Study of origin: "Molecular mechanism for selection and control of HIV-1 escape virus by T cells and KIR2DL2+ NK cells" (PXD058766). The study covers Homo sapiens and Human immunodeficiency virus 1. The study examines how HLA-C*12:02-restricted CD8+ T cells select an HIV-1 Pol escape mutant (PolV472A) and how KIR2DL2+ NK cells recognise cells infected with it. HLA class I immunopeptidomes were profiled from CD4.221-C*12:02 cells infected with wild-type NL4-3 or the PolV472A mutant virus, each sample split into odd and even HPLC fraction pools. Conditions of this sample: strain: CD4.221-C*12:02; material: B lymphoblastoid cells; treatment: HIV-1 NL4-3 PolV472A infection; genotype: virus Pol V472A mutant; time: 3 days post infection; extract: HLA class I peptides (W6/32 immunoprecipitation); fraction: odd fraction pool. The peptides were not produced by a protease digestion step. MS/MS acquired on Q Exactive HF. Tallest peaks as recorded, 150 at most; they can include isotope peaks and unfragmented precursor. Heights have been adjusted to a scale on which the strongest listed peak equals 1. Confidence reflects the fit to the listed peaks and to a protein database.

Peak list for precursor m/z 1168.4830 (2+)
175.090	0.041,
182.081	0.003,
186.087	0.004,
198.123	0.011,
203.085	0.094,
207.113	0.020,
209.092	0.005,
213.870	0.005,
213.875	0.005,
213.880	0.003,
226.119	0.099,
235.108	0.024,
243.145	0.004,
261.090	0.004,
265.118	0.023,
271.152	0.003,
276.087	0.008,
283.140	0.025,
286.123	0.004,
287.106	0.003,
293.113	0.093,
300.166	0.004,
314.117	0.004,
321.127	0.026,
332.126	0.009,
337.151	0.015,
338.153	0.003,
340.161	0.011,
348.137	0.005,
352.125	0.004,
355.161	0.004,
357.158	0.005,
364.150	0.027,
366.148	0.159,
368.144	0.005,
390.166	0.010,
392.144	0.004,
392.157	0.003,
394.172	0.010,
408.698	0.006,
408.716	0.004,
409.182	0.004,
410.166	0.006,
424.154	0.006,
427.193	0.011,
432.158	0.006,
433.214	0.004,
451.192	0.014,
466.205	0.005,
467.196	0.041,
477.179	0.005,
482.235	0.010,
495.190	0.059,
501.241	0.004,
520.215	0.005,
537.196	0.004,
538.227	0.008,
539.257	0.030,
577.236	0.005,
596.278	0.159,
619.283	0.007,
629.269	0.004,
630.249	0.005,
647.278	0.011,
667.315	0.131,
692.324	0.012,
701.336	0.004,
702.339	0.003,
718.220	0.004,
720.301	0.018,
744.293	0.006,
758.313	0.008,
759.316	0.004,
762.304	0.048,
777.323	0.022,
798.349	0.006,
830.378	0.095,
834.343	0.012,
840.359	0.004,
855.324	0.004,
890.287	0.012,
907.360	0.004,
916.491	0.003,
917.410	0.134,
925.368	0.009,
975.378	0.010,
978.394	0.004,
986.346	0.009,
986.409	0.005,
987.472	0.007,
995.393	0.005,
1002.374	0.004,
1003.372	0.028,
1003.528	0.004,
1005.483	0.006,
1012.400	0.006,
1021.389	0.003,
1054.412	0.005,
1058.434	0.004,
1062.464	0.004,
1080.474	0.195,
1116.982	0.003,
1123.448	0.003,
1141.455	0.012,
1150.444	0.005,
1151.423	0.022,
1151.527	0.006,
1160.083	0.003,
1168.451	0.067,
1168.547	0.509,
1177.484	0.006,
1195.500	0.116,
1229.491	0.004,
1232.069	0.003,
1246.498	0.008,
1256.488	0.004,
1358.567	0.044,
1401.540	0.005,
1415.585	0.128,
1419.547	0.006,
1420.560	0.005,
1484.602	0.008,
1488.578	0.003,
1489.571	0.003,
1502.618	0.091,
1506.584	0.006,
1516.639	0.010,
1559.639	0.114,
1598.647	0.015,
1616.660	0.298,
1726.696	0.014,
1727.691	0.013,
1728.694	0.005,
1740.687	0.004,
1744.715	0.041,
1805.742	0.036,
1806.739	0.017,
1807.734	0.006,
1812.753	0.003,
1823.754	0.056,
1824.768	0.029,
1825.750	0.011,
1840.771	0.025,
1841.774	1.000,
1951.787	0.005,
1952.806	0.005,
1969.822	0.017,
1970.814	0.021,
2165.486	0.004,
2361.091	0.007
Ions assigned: 182.081 y(1), 482.235 y(4), 539.257 y(5), 596.278 y(6), 667.315 y(7), 830.378 y(8), 917.410 y(9), 1080.474 y(10), 1195.500 y(11), 1358.567 y(12), 1415.585 y(13), 1502.618 y(14), 1559.639 y(15), 1616.660 y(16), 1744.715 y(17), 1841.774 y(18), 203.085 b(2), 366.148 b(3), 495.190 b(4), 720.301 b(6), 777.323 b(7), 834.343 b(8), 978.394 b(10), 1141.455 b(11), 1256.488 b(12), 1419.547 b(13), 1506.584 b(14), 1740.687 b(16), 1062.464 y(10)-H2O, 1177.484 y(11)-H2O, 1484.602 y(14)-H2O, 1598.647 y(16)-H2O, 1726.696 y(17)-H2O, 1823.754 y(18)-H2O, 1058.434 y(20)-H2O(2+), 348.137 b(3)-H2O, 477.179 b(4)-H2O, 1123.448 b(11)-H2O, 1401.540 b(13)-H2O, 1488.578 b(14)-H2O, 175.090 a(2), 467.196 a(4), 186.087 int QG, 198.123 int PQ-CO, 207.113 int AY-CO, 226.119 int PQ, 235.108 int AY, 265.118 int YE-CO, 271.152 int GGR, 283.140 int PQG, 293.113 int YE, 337.151 int EPQ-H2O, 340.161 int PQGG, 355.161 int EPQ, 364.150 int AYE, 390.166 int YEP, 427.193 int PQGGS, 338.153 int EPQ-H2O iso1, 1420.560 b(13) iso1, 1489.571 b(14)-H2O iso1, 1727.691 y(17)-H2O iso1, 1728.694 y(17)-H2O iso2, 1824.768 y(18)-H2O iso1
Likeliest peptide: MAYEPQGGSGYDYSYAGGRGSY
ID confidence: 99%
PTMs: none
Elemental formula: C102H138N26O36S
Monoisotopic mass: 2334.9488 Da
Precursor mass error: +1.1 ppm
Explained intensity: 75%
Bond coverage: 18 of 21
Taxon: Homo sapiens